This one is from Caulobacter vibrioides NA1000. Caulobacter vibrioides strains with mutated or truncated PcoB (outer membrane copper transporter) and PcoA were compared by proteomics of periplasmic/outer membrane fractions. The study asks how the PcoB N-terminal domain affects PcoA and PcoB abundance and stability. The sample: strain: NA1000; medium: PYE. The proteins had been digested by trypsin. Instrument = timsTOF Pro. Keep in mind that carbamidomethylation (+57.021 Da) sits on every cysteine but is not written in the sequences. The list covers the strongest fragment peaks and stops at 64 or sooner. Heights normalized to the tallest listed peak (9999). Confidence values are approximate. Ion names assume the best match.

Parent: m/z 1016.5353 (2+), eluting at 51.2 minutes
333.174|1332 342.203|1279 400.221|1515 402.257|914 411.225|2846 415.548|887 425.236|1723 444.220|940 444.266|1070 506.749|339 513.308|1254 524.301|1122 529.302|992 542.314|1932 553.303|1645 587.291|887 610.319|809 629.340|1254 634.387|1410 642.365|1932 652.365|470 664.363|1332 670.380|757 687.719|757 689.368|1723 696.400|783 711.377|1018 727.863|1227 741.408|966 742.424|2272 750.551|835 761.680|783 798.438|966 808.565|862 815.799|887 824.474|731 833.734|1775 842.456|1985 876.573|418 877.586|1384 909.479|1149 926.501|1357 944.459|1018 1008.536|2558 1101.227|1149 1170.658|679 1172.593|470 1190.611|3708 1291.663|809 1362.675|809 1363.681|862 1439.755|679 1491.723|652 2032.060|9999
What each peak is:
y(3) +GEK: 333.17
y(6) +ALF: 664.36
y(12): 1190.61
y(13) +T: 1291.66
y(14) +A: 1362.68
b(3) +LLD: 342.20
b(5) +TV: 542.31
b(6) +Q: 670.38
b(7) +A: 741.41
b(8) +T: 842.46
b(15): 1439.76
y(12)-H2O: 1172.59
y(12)-NH3²⁺: 587.29
b(4)-H2O: 425.24
b(5)-H2O: 524.30
b(6)-H2O: 652.37
prec: 2032.06
y(14) isotope: 1363.68
Hits:
  LLDTVQATPADTAAALFGEK | 0.90
Modifications: none | Formula: C90H146N22O31 | Protein match: Acetyltransferase (CCNA_00407, A0A0H3C5T4) | Protein positions: 29-48 | Measured neutral mass: 2031.056 Da | Residues whose order the peaks leave open: L1-D3, T4-V5, P9-A14, L16-F17, G18-K20